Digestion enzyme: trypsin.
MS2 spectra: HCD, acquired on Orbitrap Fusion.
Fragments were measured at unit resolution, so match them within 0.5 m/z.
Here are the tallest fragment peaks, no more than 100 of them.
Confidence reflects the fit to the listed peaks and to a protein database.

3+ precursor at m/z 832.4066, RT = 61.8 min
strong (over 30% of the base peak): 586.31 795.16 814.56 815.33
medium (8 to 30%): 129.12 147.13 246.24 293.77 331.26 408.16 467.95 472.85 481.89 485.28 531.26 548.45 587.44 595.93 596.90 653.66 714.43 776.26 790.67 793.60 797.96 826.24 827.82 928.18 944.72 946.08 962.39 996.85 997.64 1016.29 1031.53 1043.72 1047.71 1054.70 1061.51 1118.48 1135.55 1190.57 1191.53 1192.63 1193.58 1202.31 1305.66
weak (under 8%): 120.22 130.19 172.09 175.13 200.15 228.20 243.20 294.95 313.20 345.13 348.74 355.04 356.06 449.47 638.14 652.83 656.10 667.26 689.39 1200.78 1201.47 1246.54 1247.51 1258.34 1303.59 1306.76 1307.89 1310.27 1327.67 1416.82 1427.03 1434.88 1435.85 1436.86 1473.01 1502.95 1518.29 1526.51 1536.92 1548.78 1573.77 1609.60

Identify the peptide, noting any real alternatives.
* EGRQSGEAFVELGSEDDVKMALK (0.99)

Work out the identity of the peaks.
ion	m/z
y11	1192.63
b11++	595.93
y11 isotope	1193.58
b9	962.39
b11	1190.57
b9++	481.89
b10	1061.51
b11 isotope	1191.53
b21++	1118.48
y10	1135.55
y9-NH3	1031.53
y1	147.13
y12++	653.66
b10++	531.26
y12	1305.66
y3	331.26
b8++	408.16
y1-H2O	129.12
y12 isotope	1306.76
y6	689.39
b12	1303.59
y2-NH3	243.20
b3++	172.09
y3-H2O	313.20
F immonium	120.22

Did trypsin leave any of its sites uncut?
2, on the C-terminal side of R3 and K19.

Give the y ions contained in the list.
y1, y3, y6, y10, y11 and y12.